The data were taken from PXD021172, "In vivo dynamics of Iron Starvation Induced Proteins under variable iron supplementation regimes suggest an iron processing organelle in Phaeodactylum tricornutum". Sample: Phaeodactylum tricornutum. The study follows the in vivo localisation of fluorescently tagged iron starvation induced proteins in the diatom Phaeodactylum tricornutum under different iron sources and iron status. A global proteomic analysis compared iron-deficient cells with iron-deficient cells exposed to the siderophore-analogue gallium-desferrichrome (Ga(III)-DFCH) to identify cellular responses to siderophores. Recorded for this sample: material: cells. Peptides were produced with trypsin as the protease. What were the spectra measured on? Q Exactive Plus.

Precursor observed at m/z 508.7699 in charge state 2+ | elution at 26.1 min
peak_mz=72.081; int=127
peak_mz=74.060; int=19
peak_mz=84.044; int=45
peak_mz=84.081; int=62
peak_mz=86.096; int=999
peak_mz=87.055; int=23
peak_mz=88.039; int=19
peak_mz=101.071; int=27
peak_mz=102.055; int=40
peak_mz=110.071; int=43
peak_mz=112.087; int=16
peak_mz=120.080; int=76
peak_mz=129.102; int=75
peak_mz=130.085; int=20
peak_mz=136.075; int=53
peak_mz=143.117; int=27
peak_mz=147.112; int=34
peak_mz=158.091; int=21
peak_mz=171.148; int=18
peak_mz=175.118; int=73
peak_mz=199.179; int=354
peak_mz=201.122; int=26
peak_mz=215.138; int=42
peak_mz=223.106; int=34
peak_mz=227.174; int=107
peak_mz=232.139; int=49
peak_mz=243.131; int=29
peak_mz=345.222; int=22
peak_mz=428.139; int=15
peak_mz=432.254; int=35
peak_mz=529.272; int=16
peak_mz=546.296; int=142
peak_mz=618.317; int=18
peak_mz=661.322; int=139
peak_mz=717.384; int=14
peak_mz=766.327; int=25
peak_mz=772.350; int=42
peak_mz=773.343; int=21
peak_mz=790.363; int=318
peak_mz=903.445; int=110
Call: ILEDNSIGR
Match probability: 90%
Monoisotopic mass: 1015.5298 Da | Intensity explained: 80% | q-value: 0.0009 | Precursor neutral mass: 1015.525 Da | Residues the ladder does not order: none
Fragment annotation:
peak_mz=72.081; int=127; label=n/a
peak_mz=74.060; int=19; label=n/a
peak_mz=84.044; int=45; label=immonium E-H2O
peak_mz=84.081; int=62; label=n/a
peak_mz=86.096; int=999; label=immonium L/I
peak_mz=87.055; int=23; label=immonium N
peak_mz=88.039; int=19; label=immonium D
peak_mz=101.071; int=27; label=n/a
peak_mz=102.055; int=40; label=immonium E
peak_mz=110.071; int=43; label=n/a
peak_mz=112.087; int=16; label=immonium R-NH3
peak_mz=120.080; int=76; label=n/a
peak_mz=129.102; int=75; label=n/a
peak_mz=130.085; int=20; label=n/a
peak_mz=136.075; int=53; label=n/a
peak_mz=143.117; int=27; label=n/a
peak_mz=147.112; int=34; label=n/a
peak_mz=158.091; int=21; label=y1-NH3
peak_mz=171.148; int=18; label=n/a
peak_mz=175.118; int=73; label=y1
peak_mz=199.179; int=354; label=a2
peak_mz=201.122; int=26; label=int. SI
peak_mz=215.138; int=42; label=int. LE-CO
peak_mz=223.106; int=34; label=n/a
peak_mz=227.174; int=107; label=b2
peak_mz=232.139; int=49; label=y2
peak_mz=243.131; int=29; label=int. LE
peak_mz=345.222; int=22; label=y3
peak_mz=428.139; int=15; label=n/a
peak_mz=432.254; int=35; label=y4
peak_mz=529.272; int=16; label=y5-NH3
peak_mz=546.296; int=142; label=y5
peak_mz=618.317; int=18; label=n/a
peak_mz=661.322; int=139; label=y6
peak_mz=717.384; int=14; label=n/a
peak_mz=766.327; int=25; label=n/a
peak_mz=772.350; int=42; label=y7-H2O
peak_mz=773.343; int=21; label=y7-NH3
peak_mz=790.363; int=318; label=y7
peak_mz=903.445; int=110; label=y8